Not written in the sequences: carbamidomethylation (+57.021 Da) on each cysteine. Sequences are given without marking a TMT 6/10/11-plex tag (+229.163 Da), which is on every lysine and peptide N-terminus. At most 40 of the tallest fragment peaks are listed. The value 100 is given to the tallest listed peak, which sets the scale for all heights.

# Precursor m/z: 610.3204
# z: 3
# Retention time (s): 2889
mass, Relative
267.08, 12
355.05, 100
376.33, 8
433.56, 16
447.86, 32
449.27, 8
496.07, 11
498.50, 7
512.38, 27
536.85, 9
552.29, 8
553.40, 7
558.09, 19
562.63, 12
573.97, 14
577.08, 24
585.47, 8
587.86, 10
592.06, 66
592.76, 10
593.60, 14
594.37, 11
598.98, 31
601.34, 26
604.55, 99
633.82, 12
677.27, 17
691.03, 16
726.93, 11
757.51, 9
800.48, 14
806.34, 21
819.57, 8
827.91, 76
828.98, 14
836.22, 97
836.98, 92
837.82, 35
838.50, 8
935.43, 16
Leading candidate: GKLHEENNCNR
Match confidence: 0.99
Lower-ranked matches: none in contention
Modifications: only the fixed ones
Formula: C69[13C]8H127N23[15N]2O24S
Monoisotopic mass: 1827.9416 Da
Error: -1.2 ppm
Matched intensity: 36%
Backbone bonds with an ion: 8 of 10
From protein: Integrin beta-3 (Itgb3, Q8R2H2)
Organism: Rattus norvegicus
Fragment annotation: 447.86 = b4(2+); 449.27 = y3; 512.38 = b5(2+); 536.85 = y8(2+); 577.08 = b6(2+); 593.60 = y9(2+); 604.55 = precursor-18(3+); 633.82 = b7(2+); 677.27 = y5; 691.03 = b8(2+); 757.51 = b3; 806.34 = y6; 827.91 = b10(2+); 935.43 = y7

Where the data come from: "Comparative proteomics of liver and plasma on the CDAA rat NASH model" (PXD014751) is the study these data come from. Species of origin: Rattus norvegicus. The sample: strain: Han Wistar (RjHan:WI); time: 12 weeks on diet; diet: CDAA and CSAA animals mixed in one TMT plex. Enzyme used for proteolysis: trypsin. Instrument: Orbitrap Fusion Lumos; fragmentation: CID. The fragment scans are low resolution (about ±0.5 m/z).